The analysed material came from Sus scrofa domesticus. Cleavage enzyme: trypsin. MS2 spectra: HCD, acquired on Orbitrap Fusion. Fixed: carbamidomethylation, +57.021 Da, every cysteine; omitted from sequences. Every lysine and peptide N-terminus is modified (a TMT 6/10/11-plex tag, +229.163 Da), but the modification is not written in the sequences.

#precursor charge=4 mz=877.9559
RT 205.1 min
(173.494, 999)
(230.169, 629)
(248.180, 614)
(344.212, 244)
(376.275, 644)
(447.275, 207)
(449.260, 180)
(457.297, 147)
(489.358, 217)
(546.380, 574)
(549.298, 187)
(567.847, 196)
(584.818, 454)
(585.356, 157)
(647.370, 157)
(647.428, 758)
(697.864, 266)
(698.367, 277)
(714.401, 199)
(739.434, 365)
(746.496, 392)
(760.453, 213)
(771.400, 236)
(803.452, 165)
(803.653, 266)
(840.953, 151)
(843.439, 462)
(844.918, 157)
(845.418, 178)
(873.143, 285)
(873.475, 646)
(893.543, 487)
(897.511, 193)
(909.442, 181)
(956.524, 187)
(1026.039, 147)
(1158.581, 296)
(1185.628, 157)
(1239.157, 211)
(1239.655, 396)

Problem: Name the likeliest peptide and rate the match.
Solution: QFAAIHAEAPEFM(ox)EM(ox)SVEQEILVTGIK 99%

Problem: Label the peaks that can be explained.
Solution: 230.169 -> tag ion, 376.275 -> y1, 449.260 -> b6(2+), 489.358 -> y2, 546.380 -> y3, 549.298 -> b8(2+), 584.818 -> b9(2+), 647.370 -> b4, 647.428 -> y4, 697.864 -> b11(2+), 698.367 -> b11(2+) isotope, 746.496 -> y5, 760.453 -> b5, 771.400 -> b12(2+), 844.918 -> b13(2+), 845.418 -> b13(2+) isotope, 897.511 -> b6, 909.442 -> b14(2+)

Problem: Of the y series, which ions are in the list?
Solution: y1, y2, y3, y4 and y5.

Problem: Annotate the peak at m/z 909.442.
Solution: The annotation at m/z 909.442 is b14(2+), which stands for the first 14 residues (QFAAIHAEAPEFME), charge 2+.

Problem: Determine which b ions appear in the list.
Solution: b4, b5, b6, b8, b9, b11, b12, b13 and b14.